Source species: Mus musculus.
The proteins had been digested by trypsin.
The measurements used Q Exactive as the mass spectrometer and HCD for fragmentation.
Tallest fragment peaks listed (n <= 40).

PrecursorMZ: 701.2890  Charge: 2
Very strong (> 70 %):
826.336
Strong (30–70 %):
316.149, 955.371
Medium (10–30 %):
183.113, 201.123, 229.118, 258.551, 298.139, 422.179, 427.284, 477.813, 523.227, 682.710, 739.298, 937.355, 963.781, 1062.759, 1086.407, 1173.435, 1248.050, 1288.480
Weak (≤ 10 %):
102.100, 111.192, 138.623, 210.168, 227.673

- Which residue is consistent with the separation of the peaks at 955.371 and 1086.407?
  The two peaks differ by 131.036; this matches methionine (M), residue mass 131.040.

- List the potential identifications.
  * LDSMESSETSC(+57.02)R | very high

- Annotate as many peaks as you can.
  201.123 -> a2, 229.118 -> b2, 298.139 -> b3-H2O, 316.149 -> b3, 422.179 -> y3, 523.227 -> y4, 739.298 -> y6, 826.336 -> y7, 937.355 -> y8-H2O, 955.371 -> y8, 1086.407 -> y9, 1173.435 -> y10, 1288.480 -> y11

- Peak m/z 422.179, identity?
  Peak at m/z 422.179, assigned y3: the last 3 residues (SCR), charge 1+.

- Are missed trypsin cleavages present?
  Count: 0.

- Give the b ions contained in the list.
  b2 and b3.

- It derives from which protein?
  5'-AMP-activated protein kinase subunit beta-2 (Prkab2, Q6PAM0), residues 167 to 178.